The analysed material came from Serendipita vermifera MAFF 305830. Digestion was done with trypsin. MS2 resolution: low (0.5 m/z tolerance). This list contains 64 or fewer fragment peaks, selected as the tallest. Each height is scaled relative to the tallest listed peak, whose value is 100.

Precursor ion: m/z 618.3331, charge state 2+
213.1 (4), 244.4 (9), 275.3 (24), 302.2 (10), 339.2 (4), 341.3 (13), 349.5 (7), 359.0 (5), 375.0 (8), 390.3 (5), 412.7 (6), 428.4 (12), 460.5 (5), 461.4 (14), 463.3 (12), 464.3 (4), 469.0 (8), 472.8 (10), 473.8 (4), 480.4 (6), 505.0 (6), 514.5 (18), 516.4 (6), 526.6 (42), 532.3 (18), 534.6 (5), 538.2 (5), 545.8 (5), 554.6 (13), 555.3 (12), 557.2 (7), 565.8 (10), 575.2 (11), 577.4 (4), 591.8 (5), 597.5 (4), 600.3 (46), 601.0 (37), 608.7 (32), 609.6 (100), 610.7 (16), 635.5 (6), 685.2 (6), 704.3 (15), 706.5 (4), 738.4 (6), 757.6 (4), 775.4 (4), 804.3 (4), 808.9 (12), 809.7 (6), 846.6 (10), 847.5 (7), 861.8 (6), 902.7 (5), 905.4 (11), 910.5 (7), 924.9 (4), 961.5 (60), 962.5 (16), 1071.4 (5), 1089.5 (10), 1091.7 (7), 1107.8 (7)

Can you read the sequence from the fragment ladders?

Precursor record: m/z 618.3331 | charge 2+ | neutral mass 1234.652 Da.

y-ion series, C-terminus onward, starting at 19.018 (water plus a proton):
y2 275.3: +256.3 = perhaps K/Q + K/Q
y3 390.3: +115.0 = D
y4 461.4: +71.1 = A
y5 532.3: +70.9 = A
From the final y ion to the whole peptide (MH+): 703.4 = an unassigned stretch

Here is the b series, read from the N-terminus and starting from a proton (1.007):
b ion 428.4: +427.4 = an unassigned stretch
b ion 575.2: +146.8 = F
b ion 704.3: +129.1 = E
b ion 775.4: +71.1 = A
b ion 846.6: +71.2 = A
b ion 961.5: +114.9 = D
b ion 1089.5: +128.0 = K/Q
Between the last b ion and the whole peptide (MH+ - H2O): 128.1 = K/Q

From these steps alone: {427.4}FEAAD(K/Q)(K/Q).

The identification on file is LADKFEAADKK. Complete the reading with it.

427.4: LADK, 427.243 by calculation
Its calculated mass is 1234.656 Da, and the precursor gives 1234.652.

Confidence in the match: 0.99
Assigned peaks: 609.6 (p-H2O++); 961.5 (b9); 526.6 (y9++); 275.3 (y2); 532.3 (y5); 962.5 (b9 iso1); 704.3 (b6); 461.4 (y4); 428.4 (b4); 575.2 (b5); 1089.5 (b10); 846.6 (b8); 469.0 (y8++); 557.2 (b5-H2O); 847.5 (b8 iso1); 390.3 (y3); 775.4 (b7); 757.6 (b7-H2O)